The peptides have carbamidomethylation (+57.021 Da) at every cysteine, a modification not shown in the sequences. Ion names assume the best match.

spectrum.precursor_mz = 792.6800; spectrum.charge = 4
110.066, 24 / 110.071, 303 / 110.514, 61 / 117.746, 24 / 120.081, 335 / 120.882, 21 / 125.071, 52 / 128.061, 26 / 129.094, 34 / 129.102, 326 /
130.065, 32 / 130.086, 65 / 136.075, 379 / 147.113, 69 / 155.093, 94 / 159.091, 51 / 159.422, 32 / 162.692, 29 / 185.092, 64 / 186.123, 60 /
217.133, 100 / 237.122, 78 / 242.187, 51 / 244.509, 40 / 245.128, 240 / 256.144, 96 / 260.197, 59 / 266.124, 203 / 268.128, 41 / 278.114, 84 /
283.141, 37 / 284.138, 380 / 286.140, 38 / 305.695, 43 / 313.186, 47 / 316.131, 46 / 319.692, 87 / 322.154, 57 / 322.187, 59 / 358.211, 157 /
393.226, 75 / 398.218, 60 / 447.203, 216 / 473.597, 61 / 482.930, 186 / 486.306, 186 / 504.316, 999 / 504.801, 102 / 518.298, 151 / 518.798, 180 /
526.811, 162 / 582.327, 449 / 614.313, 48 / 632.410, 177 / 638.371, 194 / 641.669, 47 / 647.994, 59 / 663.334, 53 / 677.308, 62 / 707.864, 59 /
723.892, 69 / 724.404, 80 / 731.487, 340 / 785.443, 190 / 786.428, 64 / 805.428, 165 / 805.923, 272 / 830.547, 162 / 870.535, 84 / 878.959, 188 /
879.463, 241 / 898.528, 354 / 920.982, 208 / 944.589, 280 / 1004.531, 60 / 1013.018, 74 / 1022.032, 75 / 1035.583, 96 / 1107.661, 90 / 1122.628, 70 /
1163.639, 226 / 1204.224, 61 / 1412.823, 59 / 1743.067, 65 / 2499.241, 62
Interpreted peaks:
y1+	147.11
y2+	260.20
y4+	504.32
y5+	632.41
y6+	731.49
y7+	830.55
y8+	944.59
y9+	1107.66
b6+	786.43
b8++	518.80
b12++	805.92
b13++	879.46
y1-H2O+	129.10
y1-NH3+	130.09
y2-H2O+	242.19
y4-H2O+	486.31
b14-H2O++	920.98
b16-H2O++	1022.03
internal NVV	313.19
internal AIH	322.19
internal PFL	358.21
internal IHF	398.22
internal PWY	447.20
immonium H	110.07
immonium F	120.08
immonium Y	136.08
immonium W	159.09
Rank 1: [+42.0106]-FKAIHFIHQPWYFTTTYNVVKPFLK (0.90)
Mods: acetylation on the N-terminus; Molecular formula: C159H223N35O34; Theoretical neutral mass: 3166.6797 Da; Explained intensity: 49%; Bonds covered: 12 of 24; Protein match: Retinaldehyde-binding protein 1 (RLBP1, P12271); Species: Homo sapiens; Measured neutral mass: 3166.691 Da

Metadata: The sample derives from Homo sapiens. enzyme=trypsin. These are HCD spectra.